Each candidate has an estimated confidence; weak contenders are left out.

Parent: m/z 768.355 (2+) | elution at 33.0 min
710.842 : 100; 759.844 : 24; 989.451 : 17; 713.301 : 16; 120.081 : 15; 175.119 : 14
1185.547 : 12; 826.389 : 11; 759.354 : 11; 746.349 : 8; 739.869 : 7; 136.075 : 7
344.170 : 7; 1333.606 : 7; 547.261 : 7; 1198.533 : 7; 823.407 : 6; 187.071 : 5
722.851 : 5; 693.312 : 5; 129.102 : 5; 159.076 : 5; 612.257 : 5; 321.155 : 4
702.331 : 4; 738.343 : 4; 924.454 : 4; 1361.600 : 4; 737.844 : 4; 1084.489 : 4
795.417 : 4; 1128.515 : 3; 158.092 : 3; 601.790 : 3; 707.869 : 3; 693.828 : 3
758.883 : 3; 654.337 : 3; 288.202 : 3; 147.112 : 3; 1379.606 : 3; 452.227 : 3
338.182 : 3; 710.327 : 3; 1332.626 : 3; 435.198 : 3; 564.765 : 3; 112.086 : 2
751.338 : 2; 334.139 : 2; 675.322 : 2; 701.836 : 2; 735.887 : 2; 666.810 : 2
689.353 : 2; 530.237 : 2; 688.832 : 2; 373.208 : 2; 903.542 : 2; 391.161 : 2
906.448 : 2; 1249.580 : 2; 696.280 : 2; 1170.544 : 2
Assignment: DAFGRYITC(cam)NYR - 0.99
Modified residues: carbamidomethylation on C9 | Formula: C67H98N20O20S | Monoisotopic mass: 1534.6987 Da | Intensity explained: 80% | Bond coverage: 11 of 11 | Residues whose order the peaks leave open: none
Peak labels:
| m/z | ion |
|---|---|
| 112.086 | Imm-R-NH3 |
| 120.081 | Imm-F |
| 136.075 | Imm-Y |
| 158.092 | y1-NH3+ |
| 159.076 | a2+ |
| 175.119 | y1+ |
| 187.071 | b2+ |
| 321.155 | y2-NH3+ |
| 334.139 | b3+ |
| 338.182 | y2+ |
| 391.161 | b4+ |
| 435.198 | y3-NH3+ |
| 452.227 | y3+ |
| 530.237 | b5-NH3+ |
| 547.261 | b5+ |
| 564.765 | y8-NH3++ |
| 601.790 | y9++ |
| 612.257 | y4+ |
| 666.810 | y10-NH3++ |
| 675.322 | y10++ |
| 696.280 | y5-NH3+ |
| 701.836 | y11-H2O++ |
| 702.331 | y11-NH3++ |
| 710.327 | b6+ |
| 710.842 | y11++ |
| 713.301 | y5+ |
| 759.354 | parent-H2O++ |
| 759.844 | parent-NH3++ |
| 795.417 | a7+ |
| 823.407 | b7+ |
| 826.389 | y6+ |
| 906.448 | b8-H2O+ |
| 924.454 | b8+ |
| 989.451 | y7+ |
| 1084.489 | b9+ |
| 1128.515 | y8-NH3+ |
| 1185.547 | y9-NH3+ |
| 1198.533 | b10+ |
| 1332.626 | y10-NH3+ |
| 1333.606 | a11+ |
| 1361.600 | b11+ |

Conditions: Sample conditions: run type: standard. Fragmentation mode: HCD. Source: synthetic peptides.